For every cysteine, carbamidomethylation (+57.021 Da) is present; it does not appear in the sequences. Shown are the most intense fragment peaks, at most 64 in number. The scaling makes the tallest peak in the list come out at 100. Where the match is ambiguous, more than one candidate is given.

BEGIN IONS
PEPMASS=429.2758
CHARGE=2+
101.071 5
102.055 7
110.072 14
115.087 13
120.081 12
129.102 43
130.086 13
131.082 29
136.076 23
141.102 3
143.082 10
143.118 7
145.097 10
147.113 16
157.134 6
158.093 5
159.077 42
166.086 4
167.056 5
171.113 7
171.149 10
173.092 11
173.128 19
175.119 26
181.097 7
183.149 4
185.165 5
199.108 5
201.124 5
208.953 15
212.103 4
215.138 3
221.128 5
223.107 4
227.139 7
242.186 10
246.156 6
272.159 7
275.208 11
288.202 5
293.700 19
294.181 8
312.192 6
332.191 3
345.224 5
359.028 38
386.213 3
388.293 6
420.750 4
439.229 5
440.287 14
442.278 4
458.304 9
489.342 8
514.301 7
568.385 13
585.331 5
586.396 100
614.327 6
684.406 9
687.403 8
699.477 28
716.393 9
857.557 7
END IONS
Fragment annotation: y(1) +K = 147.113 | y(2) +K = 275.208 | y(3) +L = 388.293 | y(4) +T = 489.342 | y(5) +P = 586.396 | y(5)²⁺ = 293.700 | y(6) +L = 699.477 | b(2) +SA = 159.077 | b(3) +L = 272.159 | y(1)-H2O = 129.102 | y(1)-NH3 = 130.086 | y(5)-H2O = 568.385 | a(2) = 131.082 | internal LPT-H2O = 294.181 | internal LPT = 312.192 | internal PTLK = 440.287
What it could be:
  SALPTLKK: 99%
Mods: none | Molecular formula: C39H72N10O11 | Theoretical neutral mass: 856.5382 Da | Share of listed intensity explained: 48% | Bonds covered: 6 of 7 | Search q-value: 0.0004 | Neutral mass: 856.537 Da | Order taken from the database: S1-A2

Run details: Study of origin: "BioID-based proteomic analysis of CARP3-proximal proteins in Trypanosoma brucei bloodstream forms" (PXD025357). Species: Trypanosoma brucei. The digestion used trypsin. Mass spectrometer: Q Exactive. Fragment m/z values are singly charged equivalents where a charge could be assigned, and as recorded otherwise.